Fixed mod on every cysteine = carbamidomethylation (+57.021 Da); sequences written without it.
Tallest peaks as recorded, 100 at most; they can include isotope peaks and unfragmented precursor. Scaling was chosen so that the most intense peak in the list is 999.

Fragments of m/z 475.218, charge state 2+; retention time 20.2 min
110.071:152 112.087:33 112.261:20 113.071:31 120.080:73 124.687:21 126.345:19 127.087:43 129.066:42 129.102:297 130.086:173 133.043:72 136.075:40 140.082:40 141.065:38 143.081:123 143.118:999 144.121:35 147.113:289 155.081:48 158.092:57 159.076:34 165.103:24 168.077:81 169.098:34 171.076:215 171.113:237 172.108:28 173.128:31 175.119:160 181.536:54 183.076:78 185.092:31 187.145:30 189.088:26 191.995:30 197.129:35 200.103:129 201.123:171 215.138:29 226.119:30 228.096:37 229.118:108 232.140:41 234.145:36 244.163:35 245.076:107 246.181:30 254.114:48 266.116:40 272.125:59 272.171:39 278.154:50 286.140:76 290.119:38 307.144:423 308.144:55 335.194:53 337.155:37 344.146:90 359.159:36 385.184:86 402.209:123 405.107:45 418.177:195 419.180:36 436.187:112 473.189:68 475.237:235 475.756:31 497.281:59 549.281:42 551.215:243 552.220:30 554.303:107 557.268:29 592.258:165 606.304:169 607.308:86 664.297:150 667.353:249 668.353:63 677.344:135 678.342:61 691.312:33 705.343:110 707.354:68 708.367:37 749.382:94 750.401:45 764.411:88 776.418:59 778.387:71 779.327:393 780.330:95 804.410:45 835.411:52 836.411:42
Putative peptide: AVDIDECK
How sure: 99%
PTMs: only the fixed ones
Calculated mass: 948.4222 Da
Matched intensity: 45%
Bond coverage: 6 of 7
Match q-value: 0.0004
Protein: Fibrillin-2 (Fbn2, Q61555)
Protein positions: 1799-1806
Protein's organism: Mus musculus
Measured neutral mass: 948.421 Da
Residues the ladder does not order: A1-V2
Annotated peaks: 129.102 -> y1-H2O; 130.086 -> y1-NH3; 133.043 -> imm. C(cam); 143.118 -> a2; 144.121 -> a2 isotope; 147.113 -> y1; 171.113 -> b2; 286.140 -> b3; 290.119 -> y2-NH3; 307.144 -> y2; 308.144 -> y2 isotope; 344.146 -> internal DID; 405.107 -> internal DEC; 418.177 -> y3-H2O; 419.180 -> y3-H2O isotope; 436.187 -> y3; 473.189 -> internal DIDE; 551.215 -> y4; 552.220 -> y4 isotope; 664.297 -> y5; 779.327 -> y6; 780.330 -> y6 isotope

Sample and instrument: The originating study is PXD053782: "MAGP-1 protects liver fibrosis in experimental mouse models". The sample was prepared from Mus musculus. The sample: material: liver extracellular matrix scaffold; genotype: wild type (Mfap2+/+ littermate); treatment: carbon tetrachloride (CCl4) injection; time: 8 weeks of CCl4; extract: decellularized insoluble matrix, in-solution digest. The peptides come from proteins digested with trypsin. These are HCD spectra acquired on LTQ Orbitrap Elite.